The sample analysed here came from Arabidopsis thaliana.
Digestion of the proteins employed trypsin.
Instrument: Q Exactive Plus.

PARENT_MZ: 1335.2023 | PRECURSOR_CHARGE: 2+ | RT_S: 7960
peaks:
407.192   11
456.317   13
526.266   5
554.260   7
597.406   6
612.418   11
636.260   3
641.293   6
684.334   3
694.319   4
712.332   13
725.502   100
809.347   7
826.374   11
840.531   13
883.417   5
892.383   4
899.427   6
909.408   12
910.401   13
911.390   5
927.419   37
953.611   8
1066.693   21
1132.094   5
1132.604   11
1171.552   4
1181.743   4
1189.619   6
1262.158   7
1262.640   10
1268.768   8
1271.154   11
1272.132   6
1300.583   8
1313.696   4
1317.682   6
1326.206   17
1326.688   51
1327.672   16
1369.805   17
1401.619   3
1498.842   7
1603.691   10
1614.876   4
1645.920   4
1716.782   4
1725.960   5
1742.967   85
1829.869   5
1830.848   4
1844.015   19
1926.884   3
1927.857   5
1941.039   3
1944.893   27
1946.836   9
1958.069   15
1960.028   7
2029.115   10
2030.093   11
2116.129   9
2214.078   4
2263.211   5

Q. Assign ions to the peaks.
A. 725.502 y6; 1742.967 y15; 1326.688 precursor-NH3++; 927.419 b8; 1944.893 b17; 1066.693 y9; 1844.015 y16; 1326.206 precursor-H2O++; 1369.805 y12; 1958.069 y17; 910.401 b8-NH3; 840.531 y7; 712.332 b6; 456.317 y4; 909.408 b8-H2O; 612.418 y5; 407.192 b3; 1132.604 y20++ M+1; 1271.154 y22++; 826.374 b7; 1262.640 y22-NH3++; 1603.691 b14; 2029.115 y18; 2116.129 y19; 1268.768 y11; 953.611 y8; 1300.583 b11; 554.260 b4; 809.347 b7-NH3; 1262.158 b22++; 1498.842 y13; 641.293 b5; 1189.619 y21++; 899.427 a8; 1132.094 y20++; 1927.857 b17-NH3; 2263.211 y20; 1725.960 y15-NH3; 1829.869 b16; 526.266 a4; 1181.743 y10; 2214.078 b19; 1716.782 b15; 1171.552 b10; 694.319 b6-H2O; 1645.920 y14; 1926.884 b17-H2O; 1941.039 y17-NH3; 684.334 a6; 1401.619 b12

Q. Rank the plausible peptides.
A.
- KYDFSANTPFETSDILDLRPVIK [probable, 90%]

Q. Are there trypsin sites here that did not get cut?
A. 1, C-terminal to K1.

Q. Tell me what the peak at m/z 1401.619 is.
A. Ion b12 is the peak at m/z 1401.619: the first 12 residues (KYDFSANTPFET), charge 1+.